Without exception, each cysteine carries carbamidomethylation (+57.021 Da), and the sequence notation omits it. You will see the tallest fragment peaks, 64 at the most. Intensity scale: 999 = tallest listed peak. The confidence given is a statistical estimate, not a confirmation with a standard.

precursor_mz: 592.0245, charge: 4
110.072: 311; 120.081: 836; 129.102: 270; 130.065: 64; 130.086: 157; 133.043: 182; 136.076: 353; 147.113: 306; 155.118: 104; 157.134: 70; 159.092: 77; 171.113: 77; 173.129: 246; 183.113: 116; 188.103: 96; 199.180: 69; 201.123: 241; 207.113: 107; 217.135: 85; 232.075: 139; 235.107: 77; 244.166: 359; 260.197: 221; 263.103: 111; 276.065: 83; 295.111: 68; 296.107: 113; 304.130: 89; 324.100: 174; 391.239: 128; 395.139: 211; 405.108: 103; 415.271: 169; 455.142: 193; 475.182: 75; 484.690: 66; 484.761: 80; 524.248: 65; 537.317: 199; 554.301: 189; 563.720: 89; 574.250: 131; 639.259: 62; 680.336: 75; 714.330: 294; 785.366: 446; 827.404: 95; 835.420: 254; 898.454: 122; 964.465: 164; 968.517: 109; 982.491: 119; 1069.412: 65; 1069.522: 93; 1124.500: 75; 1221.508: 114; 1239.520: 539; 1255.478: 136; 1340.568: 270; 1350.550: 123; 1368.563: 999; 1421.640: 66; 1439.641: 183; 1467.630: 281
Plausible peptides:
* IGTHDGVFHCDEVLACYMLK [0.98]
Modified residues: only the fixed ones; Chemical formula: C103H157N27O31S3; Error: -0.5 ppm; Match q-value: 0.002; Neutral mass: 2364.069 Da
Peaks accounted for: 110.072 Imm-H, 120.081 Imm-F, 129.102 y1-H2O, 130.086 y1-NH3, 133.043 Imm-C(cam), 136.076 Imm-Y, 147.113 y1, 171.113 b2, 232.075 internal AC, 244.166 a3, 260.197 y2, 276.065 internal CD, 295.111 internal YM, 296.107 internal CY-CO, 324.100 internal CY, 391.239 y3, 395.139 internal ACY, 405.108 internal CDE, 455.142 internal CYM, 524.248 b5, 554.301 y4, 680.336 b7, 714.330 y5, 785.366 y6, 827.404 b8, 898.454 y7, 964.465 b9, 1124.500 b10, 1221.508 b11-H2O, 1239.520 b11, 1340.568 a12, 1350.550 b12-H2O, 1368.563 b12, 1439.641 a13, 1467.630 b13

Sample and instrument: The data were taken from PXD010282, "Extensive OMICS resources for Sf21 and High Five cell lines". The study's record names Spodoptera frugiperda and Trichoplusia ni. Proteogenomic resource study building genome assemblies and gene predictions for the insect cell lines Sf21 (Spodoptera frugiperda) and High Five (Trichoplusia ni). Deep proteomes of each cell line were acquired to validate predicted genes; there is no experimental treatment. Sample details: strain: Sf21; material: cells; extract: tryptic peptides, high pH reversed-phase prefractionated; method: MaxQuant Andromeda peak list, HCD FTMS. Protein cleavage by trypsin. The peak lists were processed by MaxQuant, which moves fragments of known charge to their 1+ m/z.